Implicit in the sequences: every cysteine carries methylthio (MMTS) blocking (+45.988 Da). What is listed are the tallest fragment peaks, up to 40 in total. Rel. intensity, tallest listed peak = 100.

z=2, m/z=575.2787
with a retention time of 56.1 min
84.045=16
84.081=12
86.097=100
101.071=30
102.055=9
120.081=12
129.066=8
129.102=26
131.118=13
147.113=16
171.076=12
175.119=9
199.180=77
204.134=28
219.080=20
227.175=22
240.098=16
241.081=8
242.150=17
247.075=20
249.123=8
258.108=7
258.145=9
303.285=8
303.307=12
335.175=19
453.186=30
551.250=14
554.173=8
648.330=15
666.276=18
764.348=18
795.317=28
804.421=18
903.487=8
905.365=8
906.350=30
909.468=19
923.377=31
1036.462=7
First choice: LLQEDSEMGK
Confidence: 99%
Mods: none
Molecular formula: C47H80N12O19S
Mass error: +3.9 ppm
Matched intensity: 71%
Backbone bonds with an ion: 8 of 9
Protein's organism: Mus musculus
Measured neutral mass: 1148.543 Da
Order not shown by the fragments: S6-E7
Fragment annotation: 84.045 -> Imm-E-H2O, 84.081 -> Imm-K-NH3, 86.097 -> Imm-L/I, 101.071 -> Imm-Q, 102.055 -> Imm-E, 129.102 -> y1-H2O, 147.113 -> y1, 199.180 -> a2, 204.134 -> y2, 227.175 -> b2, 240.098 -> internal QE-H2O, 242.150 -> internal LQ, 258.108 -> internal QE, 335.175 -> y3, 453.186 -> y8-H2O 2+, 551.250 -> y5, 666.276 -> y6, 795.317 -> y7, 905.365 -> y8-H2O, 906.350 -> y8-NH3, 923.377 -> y8, 1036.462 -> y9

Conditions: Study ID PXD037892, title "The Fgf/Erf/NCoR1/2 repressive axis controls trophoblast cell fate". Source species: Mus musculus. The study asks how Fgf/Erk signalling inhibition in mouse trophoblast stem cells turns the repressor Erf into a partner of the NCoR1/2 co-repressor complex to drive differentiation. Flag-tagged Erf or Tbl1x was pulled down from nuclear extracts of PD0325901-treated cells and interactors were identified by mass spectrometry. These two runs are Tbl1x-3xFlag pull-downs after PD treatment. Anti-FLAG M2 co-immunoprecipitation from nuclear extracts of Tbl1x-3xFlag trophoblast stem cells; on-bead trypsin/LysC digestion; nano RSLC coupled to Orbitrap Fusion Lumos or Q Exactive HF. Recorded for this sample: strain: TSGFP trophoblast stem cell line; material: trophoblast stem cells; genotype: Tbl1x-3xFlag overexpression; treatment: PD0325901; dose: 3 µM; extract: anti-FLAG co-immunoprecipitation of nuclear extract, on-bead digest; method: Q Exactive HF. For digestion, trypsin was used. Fragmentation | HCD.